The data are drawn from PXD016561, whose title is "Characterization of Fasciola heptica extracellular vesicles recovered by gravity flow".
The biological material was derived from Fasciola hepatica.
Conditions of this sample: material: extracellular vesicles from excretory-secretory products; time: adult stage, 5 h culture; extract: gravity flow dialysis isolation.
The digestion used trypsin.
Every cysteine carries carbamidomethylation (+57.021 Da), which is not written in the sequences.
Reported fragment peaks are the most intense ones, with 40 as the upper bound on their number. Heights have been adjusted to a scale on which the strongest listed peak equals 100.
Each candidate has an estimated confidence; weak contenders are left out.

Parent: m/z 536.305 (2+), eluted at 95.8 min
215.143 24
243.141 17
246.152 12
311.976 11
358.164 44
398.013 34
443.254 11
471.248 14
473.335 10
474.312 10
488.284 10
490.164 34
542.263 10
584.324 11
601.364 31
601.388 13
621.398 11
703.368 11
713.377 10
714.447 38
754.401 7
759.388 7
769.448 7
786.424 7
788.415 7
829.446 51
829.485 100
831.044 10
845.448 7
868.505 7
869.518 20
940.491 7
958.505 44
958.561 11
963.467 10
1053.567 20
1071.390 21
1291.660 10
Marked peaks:
y2 +AR 246.152
y4 +EI 488.284
y5 +L 601.364
y6 +I 714.447
y7 +D 829.485
y8 +E 958.505
b3 +IED 358.164
b4 +I 471.248
b5 +L 584.324
b6 +E 713.377
y8-H2O 940.491
a2 215.143
Candidates, best first: {"IEDILEIAR": 0.99}
Calculated mass: 1070.5972 Da
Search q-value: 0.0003
From protein: Trematode PH-like domain-containing protein (D915_001700, A0A2H1CR11)
Location: 132-140
Organism: Fasciola hepatica
Observed mass: 1070.595 Da
Stretches of unproven order: A8-R9